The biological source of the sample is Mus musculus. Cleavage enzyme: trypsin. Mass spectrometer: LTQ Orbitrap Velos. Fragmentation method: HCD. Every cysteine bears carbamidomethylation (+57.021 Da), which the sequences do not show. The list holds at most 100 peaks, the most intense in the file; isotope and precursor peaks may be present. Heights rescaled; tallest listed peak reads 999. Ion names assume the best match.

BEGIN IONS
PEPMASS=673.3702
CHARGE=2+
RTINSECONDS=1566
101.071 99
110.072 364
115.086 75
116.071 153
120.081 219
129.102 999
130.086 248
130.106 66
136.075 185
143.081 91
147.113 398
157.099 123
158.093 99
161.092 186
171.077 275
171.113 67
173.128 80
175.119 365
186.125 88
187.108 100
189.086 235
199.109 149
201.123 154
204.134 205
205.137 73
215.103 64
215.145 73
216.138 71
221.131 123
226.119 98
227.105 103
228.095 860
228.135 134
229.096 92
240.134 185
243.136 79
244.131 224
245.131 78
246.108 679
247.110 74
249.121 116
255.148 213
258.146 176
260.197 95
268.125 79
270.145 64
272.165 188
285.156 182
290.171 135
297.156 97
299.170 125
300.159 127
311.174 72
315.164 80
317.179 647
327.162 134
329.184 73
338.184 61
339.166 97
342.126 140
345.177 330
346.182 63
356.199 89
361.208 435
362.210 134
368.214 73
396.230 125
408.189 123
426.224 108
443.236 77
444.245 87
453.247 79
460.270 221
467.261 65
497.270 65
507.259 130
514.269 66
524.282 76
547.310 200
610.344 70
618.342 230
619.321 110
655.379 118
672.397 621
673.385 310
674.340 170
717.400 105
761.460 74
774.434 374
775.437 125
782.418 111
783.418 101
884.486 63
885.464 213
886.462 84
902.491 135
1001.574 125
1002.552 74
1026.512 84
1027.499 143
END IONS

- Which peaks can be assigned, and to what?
  101.071: Imm-Q; 129.102: y1-H2O+; 130.086: y1-NH3+; 130.106: y1-H2O+ iso1; 147.113: y1+; 161.092: a2+; 171.077: b2-H2O+; 189.086: b2+; 226.119: int. SGV-H2O; 228.095: b3-H2O+; 228.135: int. GVA; 229.096: b3-H2O+ iso1; 240.134: int. VAS-H2O; 244.131: int. SGV; 246.108: b3+; 247.110: b3+ iso1; 258.146: int. VAS; 285.156: int. VQG; 290.171: y2+; 315.164: int. GVAS; 317.179: a4+; 327.162: b4-H2O+; 329.184: int. ASVA; 345.177: b4+; 346.182: b4+ iso1; 361.208: y3+; 362.210: y3+ iso1; 443.236: y9-NH3++; 444.245: b5+; 547.310: y5+; 618.342: y6+; 774.434: y8+; 775.437: y8+ iso1; 884.486: y9-H2O+; 885.464: y9-NH3+; 886.462: y9-NH3+ iso1; 902.491: y9+

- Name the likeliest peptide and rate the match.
  TSGVVQGVASVAE[+14.0157]K (prob. 90%)

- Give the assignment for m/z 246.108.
  At m/z 246.108: b3+, corresponding to the first 3 residues (TSG), charge 1+.

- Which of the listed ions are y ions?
  y1, y2, y3, y5, y6, y8 and y9.

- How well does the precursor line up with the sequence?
  m/z calculated: 673.3697. Resulting error: +0.7 ppm.